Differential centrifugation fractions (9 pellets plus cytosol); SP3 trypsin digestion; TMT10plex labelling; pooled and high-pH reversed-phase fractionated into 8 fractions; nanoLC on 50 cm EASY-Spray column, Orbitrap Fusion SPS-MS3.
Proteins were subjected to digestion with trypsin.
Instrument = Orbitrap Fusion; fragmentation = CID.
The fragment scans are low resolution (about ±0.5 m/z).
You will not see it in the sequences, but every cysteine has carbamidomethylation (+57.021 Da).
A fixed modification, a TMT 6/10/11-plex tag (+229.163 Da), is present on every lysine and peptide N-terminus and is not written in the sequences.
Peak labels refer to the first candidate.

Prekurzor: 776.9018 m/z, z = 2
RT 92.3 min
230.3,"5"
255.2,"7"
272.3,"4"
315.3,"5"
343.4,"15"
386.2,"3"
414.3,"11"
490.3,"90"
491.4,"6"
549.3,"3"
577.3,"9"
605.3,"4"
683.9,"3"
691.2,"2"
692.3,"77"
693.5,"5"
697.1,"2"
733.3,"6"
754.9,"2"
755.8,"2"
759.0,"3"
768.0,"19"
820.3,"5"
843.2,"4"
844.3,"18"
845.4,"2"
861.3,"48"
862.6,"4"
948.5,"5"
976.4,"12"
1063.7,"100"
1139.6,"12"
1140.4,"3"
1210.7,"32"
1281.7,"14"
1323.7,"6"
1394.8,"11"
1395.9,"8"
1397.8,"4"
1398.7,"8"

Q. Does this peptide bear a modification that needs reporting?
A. None.

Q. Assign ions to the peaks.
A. y2+ +PR = 272.3 | y4+ +FA = 490.3 | y5+ +D = 605.3 | y7+ +GA = 733.3 | y8+ +Q = 861.3 | y9+ +D = 976.4 | y10+ +Y = 1139.6 | b2+ +LA = 414.3 | b3+ +Y = 577.3 | b4+ +D = 692.3 | b5+ +Q = 820.3 | b7+ +GA = 948.5 | b8+ +D = 1063.7 | b10+ +FA = 1281.7 | y2-NH3+ = 255.2 | y8-NH3+ = 844.3 | a1+ = 315.3 | a2+ = 386.2 | a3+ = 549.3 | b1+ or y3+ = 343.4 | y11+ or b9+ = 1210.7 | precursor-H2O++ = 768.0 | y4+ M+1 = 491.4 | b4+ M+1 = 693.5 | y8-NH3+ M+1 = 845.4 | y10+ M+1 = 1140.4

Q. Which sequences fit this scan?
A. LAYDQGADFAPR [confident]